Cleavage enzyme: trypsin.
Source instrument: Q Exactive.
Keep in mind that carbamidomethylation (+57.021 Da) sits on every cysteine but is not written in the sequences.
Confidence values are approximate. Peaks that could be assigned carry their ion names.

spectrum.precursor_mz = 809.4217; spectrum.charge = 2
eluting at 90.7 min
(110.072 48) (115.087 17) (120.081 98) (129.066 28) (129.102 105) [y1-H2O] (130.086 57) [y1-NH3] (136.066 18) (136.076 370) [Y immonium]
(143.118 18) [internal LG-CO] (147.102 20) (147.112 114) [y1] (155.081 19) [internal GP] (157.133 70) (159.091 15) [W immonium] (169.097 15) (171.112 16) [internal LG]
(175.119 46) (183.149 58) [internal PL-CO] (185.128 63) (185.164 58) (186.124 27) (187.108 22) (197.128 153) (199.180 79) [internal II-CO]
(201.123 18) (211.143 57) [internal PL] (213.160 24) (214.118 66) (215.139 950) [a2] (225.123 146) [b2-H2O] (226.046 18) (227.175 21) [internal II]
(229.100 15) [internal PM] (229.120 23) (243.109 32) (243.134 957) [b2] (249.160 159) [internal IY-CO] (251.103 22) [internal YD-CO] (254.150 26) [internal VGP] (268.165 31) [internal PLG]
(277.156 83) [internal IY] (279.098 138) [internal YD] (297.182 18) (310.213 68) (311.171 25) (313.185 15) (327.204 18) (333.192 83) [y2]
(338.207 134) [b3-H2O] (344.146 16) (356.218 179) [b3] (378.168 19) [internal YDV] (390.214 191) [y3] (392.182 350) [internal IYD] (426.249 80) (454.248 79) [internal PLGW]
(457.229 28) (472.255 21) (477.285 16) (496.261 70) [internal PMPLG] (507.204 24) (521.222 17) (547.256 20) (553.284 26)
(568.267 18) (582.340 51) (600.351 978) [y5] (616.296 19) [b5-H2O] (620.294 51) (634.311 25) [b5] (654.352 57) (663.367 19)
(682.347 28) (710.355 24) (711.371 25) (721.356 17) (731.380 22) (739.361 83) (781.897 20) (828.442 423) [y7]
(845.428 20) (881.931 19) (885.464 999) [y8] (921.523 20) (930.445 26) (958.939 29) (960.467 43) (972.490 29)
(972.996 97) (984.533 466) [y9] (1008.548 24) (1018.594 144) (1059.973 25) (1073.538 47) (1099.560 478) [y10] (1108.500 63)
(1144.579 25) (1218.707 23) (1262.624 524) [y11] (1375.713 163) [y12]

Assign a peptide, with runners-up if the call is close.
EIIYDVGPMPLGWK, 0.99